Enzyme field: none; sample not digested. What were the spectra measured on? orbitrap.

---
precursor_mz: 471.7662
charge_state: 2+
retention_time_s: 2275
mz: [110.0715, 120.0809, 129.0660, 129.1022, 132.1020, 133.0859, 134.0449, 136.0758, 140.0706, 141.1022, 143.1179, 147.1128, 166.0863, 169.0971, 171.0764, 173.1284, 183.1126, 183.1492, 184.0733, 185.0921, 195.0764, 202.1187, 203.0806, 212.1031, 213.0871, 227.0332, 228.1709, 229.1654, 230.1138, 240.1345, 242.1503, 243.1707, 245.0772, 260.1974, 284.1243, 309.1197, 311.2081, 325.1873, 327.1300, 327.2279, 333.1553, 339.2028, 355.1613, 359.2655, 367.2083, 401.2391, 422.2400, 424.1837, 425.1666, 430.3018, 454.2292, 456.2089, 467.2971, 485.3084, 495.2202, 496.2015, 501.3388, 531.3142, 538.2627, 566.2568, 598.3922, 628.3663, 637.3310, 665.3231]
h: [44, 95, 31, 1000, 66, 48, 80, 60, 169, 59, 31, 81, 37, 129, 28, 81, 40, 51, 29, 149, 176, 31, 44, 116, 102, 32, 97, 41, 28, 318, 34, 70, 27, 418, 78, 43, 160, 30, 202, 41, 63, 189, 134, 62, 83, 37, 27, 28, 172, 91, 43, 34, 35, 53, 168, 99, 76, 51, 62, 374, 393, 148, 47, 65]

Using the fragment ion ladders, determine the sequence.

Converting the precursor at m/z 471.7662 (2+) to neutral mass gives 941.518 Da.

The y series goes from the C-terminus, and its starting value is water plus a proton (19.018):
y1 132.1020: +113.0842 = L/I
y2 260.1974: +128.0954 = K
y3 359.2655: +99.0681 = V
y4 430.3018: +71.0363 = A
y5 501.3388: +71.0370 = A
y6 598.3922: +97.0534 = P
The whole peptide (MH+) lies 344.13 above the last y ion, matching an unassigned stretch

That gives <344.13>PAAVKL; these steps do not settle the rest. L is written for L/I.

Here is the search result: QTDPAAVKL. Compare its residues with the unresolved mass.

- QTD: calculated 344.133, observed 344.13
Total: 941.518 Da calculated, 941.518 Da from the precursor.

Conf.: very high, 99%
Fragment annotation: {"y1": 132.10, "a2": 202.12, "b2-18": 212.10, "b2-17": 213.09, "b2": 230.11, "internal PAA": 240.13, "internal AAV": 242.15, "y2-17": 243.17, "y2": 260.20, "internal DPA": 284.12, "b3-18": 327.13, "internal PAAV": 339.20, "internal DPAA": 355.16, "y3": 359.27, "b4-18": 424.18, "b4-17": 425.17, "y4": 430.30, "internal PAAVK": 467.30, "b5-18": 495.22, "b5-17": 496.20, "y5": 501.34, "b6-18": 566.26, "y6": 598.39, "b7-18": 665.32}